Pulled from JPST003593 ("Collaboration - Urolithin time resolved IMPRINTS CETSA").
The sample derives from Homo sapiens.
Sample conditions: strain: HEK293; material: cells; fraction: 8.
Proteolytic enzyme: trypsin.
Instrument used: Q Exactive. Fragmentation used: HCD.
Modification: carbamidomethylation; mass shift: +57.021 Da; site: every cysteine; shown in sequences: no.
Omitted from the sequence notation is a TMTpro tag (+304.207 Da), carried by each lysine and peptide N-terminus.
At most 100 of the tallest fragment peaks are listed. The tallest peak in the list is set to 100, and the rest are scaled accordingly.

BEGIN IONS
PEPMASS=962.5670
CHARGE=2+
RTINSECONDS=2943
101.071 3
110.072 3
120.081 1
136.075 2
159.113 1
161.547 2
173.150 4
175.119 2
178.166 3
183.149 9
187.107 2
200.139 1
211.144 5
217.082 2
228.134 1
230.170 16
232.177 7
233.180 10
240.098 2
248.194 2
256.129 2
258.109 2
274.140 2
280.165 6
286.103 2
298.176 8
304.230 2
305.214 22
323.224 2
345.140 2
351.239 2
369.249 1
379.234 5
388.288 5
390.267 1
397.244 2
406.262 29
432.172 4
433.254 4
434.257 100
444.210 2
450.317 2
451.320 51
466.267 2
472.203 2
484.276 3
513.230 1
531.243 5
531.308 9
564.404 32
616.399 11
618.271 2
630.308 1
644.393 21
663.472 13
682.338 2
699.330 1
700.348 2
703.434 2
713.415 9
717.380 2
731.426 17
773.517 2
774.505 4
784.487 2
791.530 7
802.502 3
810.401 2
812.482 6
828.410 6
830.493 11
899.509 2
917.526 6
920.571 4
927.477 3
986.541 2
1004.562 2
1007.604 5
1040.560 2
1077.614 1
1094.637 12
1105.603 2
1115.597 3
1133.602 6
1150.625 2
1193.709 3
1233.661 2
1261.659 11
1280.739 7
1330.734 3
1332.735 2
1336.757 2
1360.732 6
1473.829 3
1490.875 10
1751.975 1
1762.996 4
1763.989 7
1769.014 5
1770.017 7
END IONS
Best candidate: EPISVSSEQVLK, probability 0.99
Modifications: only the fixed ones; Theoretical neutral mass: 1923.1174 Da; Share of listed intensity explained: 77%; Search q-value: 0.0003; From protein: Carbonic anhydrase 2 (CA2, P00918); Precursor neutral mass: 1923.119 Da; Residues the ladder does not order: none
Peaks accounted for: {"434.257": "b1", "451.320": "y1", "564.404": "y2", "406.262": "a1", "305.214": "cleaved tag", "644.393": "b3", "731.426": "b4", "663.472": "y3", "1094.637": "y7", "1261.659": "b9", "830.493": "b5", "616.399": "a3", "1490.875": "y11", "531.308": "b2", "183.149": "int PI-CO", "713.415": "b4-H2O", "298.176": "int PIS", "791.530": "y4", "1280.739": "y9", "812.482": "b5-H2O", "1360.732": "b10", "280.165": "int PIS-H2O", "917.526": "b6", "1133.602": "b8", "1007.604": "y6", "211.144": "int PI", "432.172": "int SSEQ", "774.505": "y4-NH3", "920.571": "y5", "484.276": "int PISVS", "802.502": "a5", "101.071": "Q immonium", "1193.709": "y8", "1115.597": "b8-H2O", "187.107": "int SV", "397.244": "int PISV", "703.434": "a4", "258.109": "int EQ", "1004.562": "b7", "345.140": "int SEQ", "217.082": "int SE", "444.210": "int SEQV", "1332.735": "a10", "899.509": "b6-H2O", "1233.661": "a9", "773.517": "y4-H2O", "1105.603": "a8", "240.098": "int EQ-H2O", "986.541": "b7-H2O", "256.129": "int SVS-H2O", "274.140": "int SVS", "159.113": "int SV-CO", "200.139": "int QV-CO", "228.134": "int QV", "1077.614": "y7-NH3"}